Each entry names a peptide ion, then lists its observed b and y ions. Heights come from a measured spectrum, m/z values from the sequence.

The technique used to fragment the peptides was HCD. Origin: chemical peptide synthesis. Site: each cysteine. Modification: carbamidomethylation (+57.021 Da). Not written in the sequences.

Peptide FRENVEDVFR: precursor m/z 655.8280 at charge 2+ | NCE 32
175.1190	50	y1
304.1768	8	b2
322.1874	8	y2
421.2558	92	y3
536.2827	17	y4
665.3253	17	y5
775.3734	17	b6
878.4366	17	y7
890.4003	100	b7
989.4687	25	b8
1007.4792	33	y8
1136.5371	17	b9

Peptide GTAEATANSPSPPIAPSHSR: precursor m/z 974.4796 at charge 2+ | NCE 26
175.1190	9	y1
262.1510	15	y2
399.2099	3	y3
430.1932	4	b5
531.2409	10	b6
583.2947	73	y5
602.2780	14	b7
654.3318	49	y6
709.3628	9	y14^2
716.3210	13	b8
759.8866	14	y15^2
795.4052	25	y16^2
803.3530	40	b9
859.9265	5	y17^2
864.4686	8	y8
895.4450	10	y18^2
961.5214	76	y9
987.4378	20	b11
1048.5535	8	y10
1145.6062	100	y11
1232.6382	34	y12
1294.6273	11	b14
1346.6812	30	y13
1365.6644	18	b15
1417.7183	16	y14
1518.7660	9	y15

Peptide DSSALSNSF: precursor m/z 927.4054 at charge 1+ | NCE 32
166.0863	8	y1
203.0663	19	b2
253.1183	38	y2
290.0983	27	b3
361.1354	100	b4
367.1612	12	y3
454.1932	10	y4
474.2195	44	b5
561.2515	17	b6
762.3264	10	b8

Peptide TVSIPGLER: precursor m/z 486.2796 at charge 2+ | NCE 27
175.1190	3	y1
201.1234	33	b2
286.1635	9	y5^2
288.1554	15	b3
401.2395	1	b4
474.2671	2	y4
571.3198	89	y5
684.4039	6	y6
771.4359	100	y7

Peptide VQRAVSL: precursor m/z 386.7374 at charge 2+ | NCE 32
132.1019	98	y1
219.1339	90	y2
228.1343	22	b2
384.2354	50	b3
455.2725	83	b4
545.3406	66	y5
554.3409	84	b5
641.3729	53	b6
673.3992	100	y6